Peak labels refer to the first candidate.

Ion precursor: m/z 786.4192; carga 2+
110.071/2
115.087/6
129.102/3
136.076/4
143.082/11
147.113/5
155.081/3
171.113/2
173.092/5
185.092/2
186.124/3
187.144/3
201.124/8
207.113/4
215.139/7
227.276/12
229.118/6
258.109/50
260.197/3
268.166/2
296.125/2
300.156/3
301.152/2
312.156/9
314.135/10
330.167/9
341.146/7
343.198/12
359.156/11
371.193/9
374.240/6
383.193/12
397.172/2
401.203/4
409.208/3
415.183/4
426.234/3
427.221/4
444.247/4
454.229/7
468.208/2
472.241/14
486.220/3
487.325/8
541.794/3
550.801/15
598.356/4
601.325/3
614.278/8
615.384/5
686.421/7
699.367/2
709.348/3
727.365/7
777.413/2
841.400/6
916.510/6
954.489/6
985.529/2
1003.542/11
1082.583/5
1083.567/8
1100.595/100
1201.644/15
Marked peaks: {"1100.60": "y10", "258.11": "b3", "1201.64": "y11", "550.80": "y10^2+", "472.24": "b5", "343.20": "a4", "1003.54": "y9", "143.08": "b2", "314.14": "int. PSE", "330.17": "int. DLT", "312.16": "int. DLT-18", "371.19": "b4", "487.33": "y4", "1083.57": "y10-17", "614.28": "int. PSETAQ", "201.12": "int. DL-28", "215.14": "int. LT", "454.23": "b5-18", "686.42": "y6", "229.12": "int. DL", "916.51": "y8", "115.09": "a2", "374.24": "y3", "147.11": "y1", "173.09": "int. TA", "615.38": "y5", "1082.58": "y10-18", "598.36": "y5-17", "444.25": "a5", "401.20": "int. ADLT", "427.22": "int. DLTP", "415.18": "int. TPSE", "260.20": "y2", "187.14": "int. LT-28", "541.79": "y10-18^2+", "300.16": "int. ADL", "129.10": "y1-18", "155.08": "int. TA-18", "486.22": "int. PSETA", "601.33": "y11^2+", "185.09": "int. PS", "301.15": "int. TAQ", "985.53": "y9-18", "296.13": "int. PSE-18", "777.41": "prec-18^2+"}
First choice: AADLTPSETAQLNLK (prob. 0.99)
PTMs: none
Matched intensity: 82%
Cleavages seen: 12 of 14
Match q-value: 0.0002
Termini: one end was not made by the enzyme
Residues the ladder does not order: E8-T9

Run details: Digest: trypsin. Acquired with HCD fragmentation.